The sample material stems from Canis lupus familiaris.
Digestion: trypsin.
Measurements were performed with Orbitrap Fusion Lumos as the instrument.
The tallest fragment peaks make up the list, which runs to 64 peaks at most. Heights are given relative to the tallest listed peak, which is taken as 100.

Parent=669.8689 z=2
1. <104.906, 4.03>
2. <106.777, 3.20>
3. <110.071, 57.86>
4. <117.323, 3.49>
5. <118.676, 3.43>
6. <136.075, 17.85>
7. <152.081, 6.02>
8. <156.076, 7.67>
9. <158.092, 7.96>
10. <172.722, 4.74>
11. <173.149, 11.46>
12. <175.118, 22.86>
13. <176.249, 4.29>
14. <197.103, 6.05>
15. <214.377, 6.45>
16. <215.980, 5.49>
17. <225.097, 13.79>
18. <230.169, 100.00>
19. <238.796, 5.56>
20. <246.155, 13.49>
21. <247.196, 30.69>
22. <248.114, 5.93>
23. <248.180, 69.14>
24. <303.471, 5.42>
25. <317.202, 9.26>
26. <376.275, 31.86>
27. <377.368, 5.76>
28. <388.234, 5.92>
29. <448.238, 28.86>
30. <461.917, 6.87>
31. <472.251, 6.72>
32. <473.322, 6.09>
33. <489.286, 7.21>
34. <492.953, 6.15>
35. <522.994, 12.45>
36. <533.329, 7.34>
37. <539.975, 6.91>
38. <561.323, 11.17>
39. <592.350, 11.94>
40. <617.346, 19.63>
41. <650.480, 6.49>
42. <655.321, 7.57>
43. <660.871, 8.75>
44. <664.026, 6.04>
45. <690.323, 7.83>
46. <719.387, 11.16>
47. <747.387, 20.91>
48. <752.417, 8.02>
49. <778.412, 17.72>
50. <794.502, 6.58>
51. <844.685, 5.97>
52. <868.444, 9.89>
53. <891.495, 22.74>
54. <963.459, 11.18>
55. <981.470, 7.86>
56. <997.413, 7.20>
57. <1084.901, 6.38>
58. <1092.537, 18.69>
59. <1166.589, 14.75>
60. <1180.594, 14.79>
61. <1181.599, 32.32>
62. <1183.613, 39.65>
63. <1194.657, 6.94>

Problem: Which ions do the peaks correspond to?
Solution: y1 376.275 | y3 592.350 | y5 778.412 | y6 891.495 | b1 448.238 | b2 561.323 | b4 747.387 | b6 963.459 | a2 533.329 | a4 719.387 | intact tag 230.169

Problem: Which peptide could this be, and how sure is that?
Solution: (+229.16)-W(+31.99)LGESEK(+229.16)
How sure: good

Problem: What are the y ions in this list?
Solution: y1, y3, y5 and y6.

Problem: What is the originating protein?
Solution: vesicle-fusing ATPase (VPS4B, A0A8I3MPM5), residues 269 to 275; the same sequence is also encoded elsewhere (other genes: 1).

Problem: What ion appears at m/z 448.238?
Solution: The identity of the m/z 448.238 peak is b1: the first residue (W), charge 1+.